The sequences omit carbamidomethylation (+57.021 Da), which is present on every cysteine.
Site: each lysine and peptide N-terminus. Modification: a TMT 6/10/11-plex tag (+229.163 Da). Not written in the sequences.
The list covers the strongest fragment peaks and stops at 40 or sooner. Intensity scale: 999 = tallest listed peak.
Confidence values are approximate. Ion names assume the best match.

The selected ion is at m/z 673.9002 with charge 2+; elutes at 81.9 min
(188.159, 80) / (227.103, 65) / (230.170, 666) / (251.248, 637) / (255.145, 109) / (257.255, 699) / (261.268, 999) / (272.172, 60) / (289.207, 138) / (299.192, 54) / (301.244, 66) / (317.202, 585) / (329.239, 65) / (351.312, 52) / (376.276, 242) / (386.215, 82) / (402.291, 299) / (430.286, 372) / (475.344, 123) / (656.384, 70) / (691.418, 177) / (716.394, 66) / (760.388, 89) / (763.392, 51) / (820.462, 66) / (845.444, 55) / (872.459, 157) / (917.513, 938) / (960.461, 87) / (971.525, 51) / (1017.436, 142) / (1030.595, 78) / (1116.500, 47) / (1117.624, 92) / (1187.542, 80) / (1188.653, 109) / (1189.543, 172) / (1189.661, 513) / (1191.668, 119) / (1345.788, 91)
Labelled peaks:
376.276 y1+ +K
475.344 y2+ +V
691.418 y4+ +SE
820.462 y5+ +E
917.513 y6+ +P
1030.595 y7+ +I
317.202 b1+ +S
430.286 b2+ +I
656.384 b4+ +PE
872.459 b6+ +SE
971.525 b7+ +V
289.207 a1+
402.291 a2+
230.170 whole tag
Candidate sequences:
  SIPESEVK	99%
Molecular formula: C54[13C]8H105N11[15N]2O19; Calculated mass: 1345.7859 Da; Error: -0.0 ppm; Matched intensity: 46%; Backbone bonds with an ion: 6 of 7; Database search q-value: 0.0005; From protein: Collagen, type IX, alpha (MGAL_10B012587, A0A8B6GDL1); Species: Mytilus galloprovincialis; Measured neutral mass: 1345.786 Da; Order taken from the database: S5-E6

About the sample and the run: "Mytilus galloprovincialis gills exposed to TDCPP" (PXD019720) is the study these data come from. The sample was obtained from Mytilus galloprovincialis. Sample conditions: run type: fraction series; material: gills; mixed conditions: control, solvent control (acetone) and TDCPP 10 µg/L at 7 and 28 days; extract: high pH reversed-phase peptide fraction; fraction: fraction 3. Digest: trypsin. Acquisition was done on LTQ Orbitrap Elite.